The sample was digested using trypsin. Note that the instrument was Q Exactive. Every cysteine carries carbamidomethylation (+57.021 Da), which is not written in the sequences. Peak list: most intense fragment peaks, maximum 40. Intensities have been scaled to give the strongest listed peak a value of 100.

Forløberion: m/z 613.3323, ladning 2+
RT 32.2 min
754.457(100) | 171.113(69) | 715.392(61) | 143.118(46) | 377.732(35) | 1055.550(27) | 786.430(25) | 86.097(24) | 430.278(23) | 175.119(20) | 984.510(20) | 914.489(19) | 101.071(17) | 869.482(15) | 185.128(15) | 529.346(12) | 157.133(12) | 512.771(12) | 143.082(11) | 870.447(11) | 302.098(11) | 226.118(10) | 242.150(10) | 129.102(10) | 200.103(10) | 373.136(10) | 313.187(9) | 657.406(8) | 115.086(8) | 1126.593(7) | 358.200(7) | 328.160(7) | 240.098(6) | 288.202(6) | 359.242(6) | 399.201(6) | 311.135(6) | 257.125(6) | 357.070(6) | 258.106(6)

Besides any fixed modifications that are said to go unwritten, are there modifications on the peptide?
Modifications to report: none.

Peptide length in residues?
Residues: 12.

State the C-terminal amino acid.
Arginine (R).

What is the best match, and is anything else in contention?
{"VAADDPQVAALR": "high, 99%"}

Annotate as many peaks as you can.
y1 175.119; y2 288.202; y3 359.242; y4 430.278; y5 529.346; y6 657.406; y7 754.457; y7++ 377.732; y8 869.482; y9 984.510; y10 1055.550; y11 1126.593; b2 171.113; b3 242.150; a2 143.118; int(AA-CO) 115.086; int(AA) 143.082; int(PQ) 226.118; int(AAD) 258.106; int(ADD) 302.098; int(AADD) 373.136; imm. L/I 86.097; imm. Q 101.071
Likely also present: IAQQAPAAGMLR, 2+, precursor 613.84. Ions: b2 185.128; b3 313.187; y7 715.392; y8 786.430; y9 914.489